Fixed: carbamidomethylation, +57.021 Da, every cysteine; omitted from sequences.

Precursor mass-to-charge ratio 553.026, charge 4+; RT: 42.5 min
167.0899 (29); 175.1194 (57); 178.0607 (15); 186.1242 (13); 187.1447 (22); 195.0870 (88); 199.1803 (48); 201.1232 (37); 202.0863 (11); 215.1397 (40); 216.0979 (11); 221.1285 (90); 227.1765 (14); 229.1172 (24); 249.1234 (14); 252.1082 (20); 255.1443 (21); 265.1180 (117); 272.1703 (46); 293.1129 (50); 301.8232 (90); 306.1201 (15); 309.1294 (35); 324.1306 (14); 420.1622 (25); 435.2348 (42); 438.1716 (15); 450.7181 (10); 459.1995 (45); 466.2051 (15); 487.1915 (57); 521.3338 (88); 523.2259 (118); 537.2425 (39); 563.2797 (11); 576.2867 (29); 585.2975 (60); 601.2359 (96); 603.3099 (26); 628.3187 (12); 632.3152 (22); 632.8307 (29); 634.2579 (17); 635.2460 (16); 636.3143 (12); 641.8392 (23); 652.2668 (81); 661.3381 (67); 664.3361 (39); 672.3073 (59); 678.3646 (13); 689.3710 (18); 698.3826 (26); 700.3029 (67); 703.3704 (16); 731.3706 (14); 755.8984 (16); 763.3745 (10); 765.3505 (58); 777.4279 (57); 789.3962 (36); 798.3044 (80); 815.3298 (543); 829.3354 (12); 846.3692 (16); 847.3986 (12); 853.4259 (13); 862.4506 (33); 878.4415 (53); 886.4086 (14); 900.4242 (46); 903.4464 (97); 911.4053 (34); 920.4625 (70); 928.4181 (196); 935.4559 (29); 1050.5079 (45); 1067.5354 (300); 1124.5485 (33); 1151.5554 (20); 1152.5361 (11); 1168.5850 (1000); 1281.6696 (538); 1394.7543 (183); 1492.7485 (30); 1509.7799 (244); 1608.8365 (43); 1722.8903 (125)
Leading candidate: YEGHNVDILTFNQSRYPR
Chance of being right: 99%
Competing matches: -
Modifications: none; Chemical formula: C98H145N29O30; Intensity explained: 80%; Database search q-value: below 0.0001; Species: Sordaria macrospora; Neutral mass: 2208.075 Da; Residues whose order the peaks leave open: Y1-E2, G3-H4, N12-Q13, S14-R15
Matched peaks: 175.12 (y1) | 187.14 (internal LT-CO) | 195.09 (internal GH) | 199.18 (internal IL-CO) | 201.12 (internal DI-CO) | 215.14 (internal LT) | 216.10 (internal QS) | 221.13 (internal TF-CO) | 227.18 (internal IL) | 229.12 (internal DI) | 249.12 (internal TF) | 252.11 (internal HN) | 255.14 (y2-NH3) | 265.12 (a2) | 272.17 (y2) | 293.11 (b2) | 306.12 (internal EGH-H2O) | 309.13 (internal GHN) | 324.13 (internal EGH) | 435.23 (y3) | 438.17 (internal EGHN) | 459.20 (a4) | 466.21 (internal HNVD) | 487.19 (b4) | 576.29 (y9-NH3^2) | 601.24 (b5) | 632.83 (y10-NH3^2) | 661.34 (y5-NH3) | 672.31 (a6) | 678.36 (y5) | 689.37 (y11-NH3^2) | 700.30 (b6) | 789.40 (y6-NH3) | 798.30 (b7-NH3) | 815.33 (b7) | 900.42 (a8) | 903.45 (y7-NH3) | 920.46 (y7) | 928.42 (b8) | 1050.51 (y8-NH3) | 1067.54 (y8) | 1151.56 (y9-NH3) | 1168.59 (y9) | 1281.67 (y10) | 1394.75 (y11) | 1492.75 (y12-NH3) | 1509.78 (y12) | 1608.84 (y13) | 1722.89 (y14)

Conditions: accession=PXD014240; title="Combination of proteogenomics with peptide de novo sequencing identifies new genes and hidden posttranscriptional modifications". Derived from Sordaria macrospora. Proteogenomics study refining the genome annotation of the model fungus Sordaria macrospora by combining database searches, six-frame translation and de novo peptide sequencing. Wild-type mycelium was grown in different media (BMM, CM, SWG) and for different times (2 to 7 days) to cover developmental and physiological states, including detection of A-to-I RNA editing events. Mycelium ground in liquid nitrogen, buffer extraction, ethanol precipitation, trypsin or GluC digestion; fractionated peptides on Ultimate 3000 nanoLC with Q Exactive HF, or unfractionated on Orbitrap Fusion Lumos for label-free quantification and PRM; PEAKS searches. Conditions of this sample: strain: R19027 (wild type); genotype: wild type; genome: PRJNA391581; material: mycelium; time: 7 days; medium: BMM liquid medium; method: trypsin digestion, pH 8. Protease: trypsin.